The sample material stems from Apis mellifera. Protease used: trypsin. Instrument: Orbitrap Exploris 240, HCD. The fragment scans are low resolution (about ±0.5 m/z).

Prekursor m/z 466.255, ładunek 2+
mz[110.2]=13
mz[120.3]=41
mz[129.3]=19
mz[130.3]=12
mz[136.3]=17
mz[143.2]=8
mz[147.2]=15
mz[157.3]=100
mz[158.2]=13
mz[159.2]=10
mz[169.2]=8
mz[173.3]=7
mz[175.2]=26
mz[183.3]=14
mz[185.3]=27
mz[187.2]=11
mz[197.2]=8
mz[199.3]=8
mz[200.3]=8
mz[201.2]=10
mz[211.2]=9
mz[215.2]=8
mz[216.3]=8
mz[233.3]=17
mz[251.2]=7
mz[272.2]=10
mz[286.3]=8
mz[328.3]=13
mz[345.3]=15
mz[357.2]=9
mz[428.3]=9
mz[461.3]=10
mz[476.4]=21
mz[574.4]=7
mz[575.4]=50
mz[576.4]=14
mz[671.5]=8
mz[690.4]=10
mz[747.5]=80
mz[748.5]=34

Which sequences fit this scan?
ALGDVMGIR
Confidence: 99%
Close rivals: none

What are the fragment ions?
175.2  y(1)
345.3  y(3)
476.4  y(4)
575.4  y(5)
690.4  y(6)
747.5  y(7)
185.3  b(2)
357.2  b(4)
328.3  y(3)-NH3
157.3  a(2)
428.3  a(5)
576.4  y(5) 13C
748.5  y(7) 13C

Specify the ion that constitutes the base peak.
At m/z 157.3 the ion is a(2), which denotes the first 2 residues (AL), charge 1+, minus CO.

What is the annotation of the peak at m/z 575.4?
m/z 575.4, ion y(5), the last 5 residues (VMGIR), charge 1+.

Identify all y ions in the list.
y1, y3, y4, y5, y6 and y7.